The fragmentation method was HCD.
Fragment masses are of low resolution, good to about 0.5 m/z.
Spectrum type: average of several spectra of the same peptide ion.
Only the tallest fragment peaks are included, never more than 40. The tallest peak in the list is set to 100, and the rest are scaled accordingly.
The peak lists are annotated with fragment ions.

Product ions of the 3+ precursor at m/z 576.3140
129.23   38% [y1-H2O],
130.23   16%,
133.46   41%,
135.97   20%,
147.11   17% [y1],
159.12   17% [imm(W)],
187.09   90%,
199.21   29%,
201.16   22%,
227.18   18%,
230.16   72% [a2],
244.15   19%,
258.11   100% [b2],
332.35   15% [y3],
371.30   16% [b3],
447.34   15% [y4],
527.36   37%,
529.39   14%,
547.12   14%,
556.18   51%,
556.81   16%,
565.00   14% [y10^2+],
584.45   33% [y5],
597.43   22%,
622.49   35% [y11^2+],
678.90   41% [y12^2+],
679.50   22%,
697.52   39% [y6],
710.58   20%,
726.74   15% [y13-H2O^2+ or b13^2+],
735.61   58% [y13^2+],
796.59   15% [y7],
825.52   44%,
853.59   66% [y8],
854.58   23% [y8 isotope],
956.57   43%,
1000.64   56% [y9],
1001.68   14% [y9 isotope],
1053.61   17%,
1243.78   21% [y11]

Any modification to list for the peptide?
Negative.

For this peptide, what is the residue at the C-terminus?
Residue: lysine (K).

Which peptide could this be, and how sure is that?
- AWLLDQFGVLHDGKK (very strong)

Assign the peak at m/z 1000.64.
Peak m/z 1000.64 -> y9: the last 9 residues (FGVLHDGKK), charge 1+.

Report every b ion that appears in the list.
b2 and b3.

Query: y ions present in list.
y1, y3, y4, y5, y6, y7, y8, y9, y10, y11, y12 and y13.

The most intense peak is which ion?
The peak at m/z 258.11 comes from b2, that is, the first 2 residues (AW), charge 1+.